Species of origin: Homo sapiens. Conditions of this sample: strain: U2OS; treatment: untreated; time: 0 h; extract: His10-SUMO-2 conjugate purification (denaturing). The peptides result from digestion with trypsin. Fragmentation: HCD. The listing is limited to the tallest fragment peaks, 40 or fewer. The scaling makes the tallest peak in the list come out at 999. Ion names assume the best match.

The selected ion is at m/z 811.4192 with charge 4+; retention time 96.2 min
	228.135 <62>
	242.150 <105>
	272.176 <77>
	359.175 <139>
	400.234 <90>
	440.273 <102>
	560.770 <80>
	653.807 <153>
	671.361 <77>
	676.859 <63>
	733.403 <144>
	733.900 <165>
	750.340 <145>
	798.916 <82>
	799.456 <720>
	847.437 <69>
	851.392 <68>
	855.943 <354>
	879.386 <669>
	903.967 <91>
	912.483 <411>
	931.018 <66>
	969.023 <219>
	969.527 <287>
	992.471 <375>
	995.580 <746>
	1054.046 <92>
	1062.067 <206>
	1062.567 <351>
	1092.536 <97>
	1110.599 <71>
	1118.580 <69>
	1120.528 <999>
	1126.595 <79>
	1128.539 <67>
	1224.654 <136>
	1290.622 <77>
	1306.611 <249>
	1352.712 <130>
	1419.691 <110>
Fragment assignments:
| m/z | ion |
|---|---|
| 440.273 | y3 |
| 799.456 | y6 |
| 400.234 | y6^2+ |
| 995.580 | y8 |
| 1110.599 | y9 |
| 1224.654 | y10 |
| 1352.712 | y11 |
| 676.859 | y11^2+ |
| 733.403 | y12^2+ |
| 798.916 | y13^2+ |
| 855.943 | y14^2+ |
| 912.483 | y15^2+ |
| 969.023 | y16^2+ |
| 1062.067 | y17^2+ |
| 750.340 | b6 |
| 879.386 | b7 |
| 992.471 | b8 |
| 1120.528 | b9 |
| 560.770 | b9^2+ |
| 1306.611 | b10 |
| 653.807 | b10^2+ |
| 1419.691 | b11 |
| 847.437 | y14-NH3^2+ |
| 903.967 | y15-NH3^2+ |
| 851.392 | a7 |
| 1092.536 | a9 |
| 228.135 | internal-LN |
| 242.150 | internal-LQ |
| 359.175 | internal-LNM |
| 733.900 | y12^2+ isotope |
| 969.527 | y16^2+ isotope |
| 1062.567 | y17^2+ isotope |
Possible sequences:
1. VDRSYEELQWLLNMIQNDPVPYVRHK (99%)
Error: +4.1 ppm | Order not fixed by the main ion series: V1-E6, P19-V20, P21-V23, R24-K26